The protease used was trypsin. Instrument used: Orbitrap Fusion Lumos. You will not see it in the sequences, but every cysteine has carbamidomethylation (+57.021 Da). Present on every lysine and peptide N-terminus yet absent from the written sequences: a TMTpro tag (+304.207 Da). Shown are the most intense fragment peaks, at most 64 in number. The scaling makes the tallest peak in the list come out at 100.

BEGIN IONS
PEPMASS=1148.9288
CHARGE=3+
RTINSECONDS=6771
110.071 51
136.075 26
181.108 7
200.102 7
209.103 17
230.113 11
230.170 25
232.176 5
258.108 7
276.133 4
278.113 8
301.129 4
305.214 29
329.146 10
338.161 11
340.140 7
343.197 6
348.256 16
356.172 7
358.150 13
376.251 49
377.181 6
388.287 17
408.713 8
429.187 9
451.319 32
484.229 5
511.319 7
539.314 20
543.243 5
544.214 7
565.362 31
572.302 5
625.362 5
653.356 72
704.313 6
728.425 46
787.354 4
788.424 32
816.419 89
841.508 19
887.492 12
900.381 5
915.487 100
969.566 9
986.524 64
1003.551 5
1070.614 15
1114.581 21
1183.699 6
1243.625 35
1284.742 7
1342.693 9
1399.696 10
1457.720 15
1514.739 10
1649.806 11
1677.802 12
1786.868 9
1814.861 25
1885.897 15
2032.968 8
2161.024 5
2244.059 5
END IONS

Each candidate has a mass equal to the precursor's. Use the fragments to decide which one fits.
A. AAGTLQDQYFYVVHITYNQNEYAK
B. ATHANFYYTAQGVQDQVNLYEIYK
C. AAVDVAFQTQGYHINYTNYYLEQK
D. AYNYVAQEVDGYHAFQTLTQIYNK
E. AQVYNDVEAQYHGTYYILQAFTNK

D fits best. b and y ions that find a matching peak: 3 for A, 3 for B, 2 for C, 24 for D and 3 for E.

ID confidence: confident, 99%
Marked peaks: y(1) 451.319, y(2) 565.362, y(3) 728.425, y(4) 841.508, y(5) 969.566, y(6) 1070.614, y(7) 1183.699, y(8) 1284.742, b(1) 376.251, b(2) 539.314, b(3) 653.356, b(4) 816.419, b(5) 915.487, b(6) 986.524, b(7) 1114.581, b(8) 1243.625, b(9) 1342.693, b(10) 1457.720, b(11) 1514.739, b(12) 1677.802, b(13) 1814.861, b(14) 1885.897, b(15) 2032.968, b(16) 2161.024, b(17)-H2O 2244.059, a(1) 348.256, a(2) 511.319, a(3) 625.362, a(4) 788.424, a(5) 887.492, a(12) 1649.806, a(13) 1786.868, int HA-CO 181.108, int AQ 200.102, int HA 209.103, int QT 230.113, int QE 258.108, int FQ 276.133, int YN 278.113, int YH 301.129, int AQE 329.146, int QTL 343.197, int HAF 356.172, int GYH 358.150, int NYV 377.181, int GYHA 429.187, int HAFQ 484.229, imm H 110.071, imm Y 136.075, tag ion 305.214